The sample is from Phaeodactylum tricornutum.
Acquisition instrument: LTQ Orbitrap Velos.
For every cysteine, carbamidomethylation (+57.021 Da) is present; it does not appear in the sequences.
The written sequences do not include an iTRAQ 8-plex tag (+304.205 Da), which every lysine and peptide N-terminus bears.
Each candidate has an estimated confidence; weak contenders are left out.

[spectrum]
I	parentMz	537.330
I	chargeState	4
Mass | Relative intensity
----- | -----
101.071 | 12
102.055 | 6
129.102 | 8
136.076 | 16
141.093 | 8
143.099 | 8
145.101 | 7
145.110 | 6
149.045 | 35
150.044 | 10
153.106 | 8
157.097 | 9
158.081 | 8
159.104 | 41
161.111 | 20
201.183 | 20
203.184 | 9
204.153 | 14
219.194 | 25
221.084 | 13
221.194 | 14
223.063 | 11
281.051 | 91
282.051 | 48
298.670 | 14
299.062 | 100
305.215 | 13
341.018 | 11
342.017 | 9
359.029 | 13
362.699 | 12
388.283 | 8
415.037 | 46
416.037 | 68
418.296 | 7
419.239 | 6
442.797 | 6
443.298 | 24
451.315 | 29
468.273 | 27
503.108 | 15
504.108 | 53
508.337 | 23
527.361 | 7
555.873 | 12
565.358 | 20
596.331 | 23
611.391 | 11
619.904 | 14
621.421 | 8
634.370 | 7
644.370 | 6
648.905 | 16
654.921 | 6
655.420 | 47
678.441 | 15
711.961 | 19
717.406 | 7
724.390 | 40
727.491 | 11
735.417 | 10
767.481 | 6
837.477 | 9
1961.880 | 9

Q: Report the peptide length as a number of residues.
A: Residues: 10.

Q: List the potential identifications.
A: YQQLAQKLNK
Estimated confidence: 99%
Could also be: n/a

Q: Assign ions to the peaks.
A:
451.315  y(1)
565.358  y(2)
678.441  y(3)
555.873  y(4)++
619.904  y(5)++
655.420  y(6)++
711.961  y(7)++
468.273  b(1)
596.331  b(2)
724.390  b(3)
837.477  b(4)
611.391  y(5)-NH3++
767.481  y(8)-NH3++
101.071  imm. Q
136.076  imm. Y
305.215  cleaved tag

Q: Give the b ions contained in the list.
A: b1, b2, b3 and b4.

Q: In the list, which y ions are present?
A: y1, y2, y3, y4, y5, y6 and y7.